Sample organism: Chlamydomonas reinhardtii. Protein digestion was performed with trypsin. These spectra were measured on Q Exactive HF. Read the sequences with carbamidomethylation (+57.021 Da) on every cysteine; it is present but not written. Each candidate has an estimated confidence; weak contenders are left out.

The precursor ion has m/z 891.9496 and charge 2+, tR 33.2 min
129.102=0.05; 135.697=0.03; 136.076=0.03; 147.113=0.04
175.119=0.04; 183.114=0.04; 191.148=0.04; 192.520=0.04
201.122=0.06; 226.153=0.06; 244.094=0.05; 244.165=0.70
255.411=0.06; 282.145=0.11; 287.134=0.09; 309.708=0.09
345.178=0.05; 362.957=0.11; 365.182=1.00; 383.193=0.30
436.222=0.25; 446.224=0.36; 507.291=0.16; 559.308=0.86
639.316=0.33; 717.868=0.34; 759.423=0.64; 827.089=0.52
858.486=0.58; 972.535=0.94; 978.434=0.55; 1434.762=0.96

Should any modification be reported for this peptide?
Yes, the peptide carries cyclisation to pyroglutamate on the N-terminus.

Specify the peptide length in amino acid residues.
It has 17 residues.

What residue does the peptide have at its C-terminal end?
Lysine [K].

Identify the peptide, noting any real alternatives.
[Gln->pyro-Glu]-QAVTANNENVTVLSDPK
Estimated probability: 99%

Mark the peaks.
129.102 y1-H2O | 147.113 y1 | 183.114 VT-H2O internal | 201.122 VT internal | 226.153 y2-H2O | 244.094 NE internal | 244.165 y2 | 282.145 b3 | 287.134 TAN internal | 365.182 b4-H2O | 383.193 b4 | 436.222 b5-H2O | 446.224 y4 | 559.308 y5 | 759.423 y7 | 858.486 y8 | 972.535 y9